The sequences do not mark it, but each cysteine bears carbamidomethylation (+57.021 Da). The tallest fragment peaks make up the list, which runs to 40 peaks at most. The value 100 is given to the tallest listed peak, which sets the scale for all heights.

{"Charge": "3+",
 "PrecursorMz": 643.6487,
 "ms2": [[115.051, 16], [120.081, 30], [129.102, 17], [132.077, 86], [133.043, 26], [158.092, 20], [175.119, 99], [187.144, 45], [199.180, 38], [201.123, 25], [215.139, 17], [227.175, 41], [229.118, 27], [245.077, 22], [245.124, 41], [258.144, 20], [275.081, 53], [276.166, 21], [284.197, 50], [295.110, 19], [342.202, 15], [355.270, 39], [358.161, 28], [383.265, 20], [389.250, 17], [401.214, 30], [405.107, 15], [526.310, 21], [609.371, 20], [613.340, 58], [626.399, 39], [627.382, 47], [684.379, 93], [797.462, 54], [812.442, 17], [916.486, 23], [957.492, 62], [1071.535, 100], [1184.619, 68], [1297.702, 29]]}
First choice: NCEDILLNCLASHLTR
Probability: 99%
Molecular formula: C79H133N25O27S2
Precursor mass error: -0.1 ppm
Matched intensity: 66%
Cleavages seen: 12 of 15
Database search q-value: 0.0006
Measured neutral mass: 1927.924 Da
Fragment matches: 133.043 Imm-C(cam), 158.092 y1-NH3, 175.119 y1, 187.144 internal-LT-CO, 199.180 internal-IL-CO, 201.123 internal-DI-CO, 215.139 internal-LT, 227.175 internal-IL, 229.118 internal-DI, 245.077 internal-ED, 275.081 b2, 276.166 y2, 342.202 internal-DIL, 358.161 internal-EDI, 389.250 y3, 405.107 internal-CED, 526.310 y4, 613.340 y5, 684.379 y6, 797.462 y7, 957.492 y8, 1071.535 y9, 1184.619 y10, 1297.702 y11

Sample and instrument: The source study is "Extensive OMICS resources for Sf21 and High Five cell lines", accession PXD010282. Species in the dataset: Spodoptera frugiperda and Trichoplusia ni. Experimental condition: strain: Sf21; material: cells; extract: tryptic peptides, high pH reversed-phase prefractionated; method: MaxQuant Andromeda peak list, HCD FTMS. Digestion was done with trypsin. Fragment peaks have been charge-reduced to 1+ wherever their charge could be determined.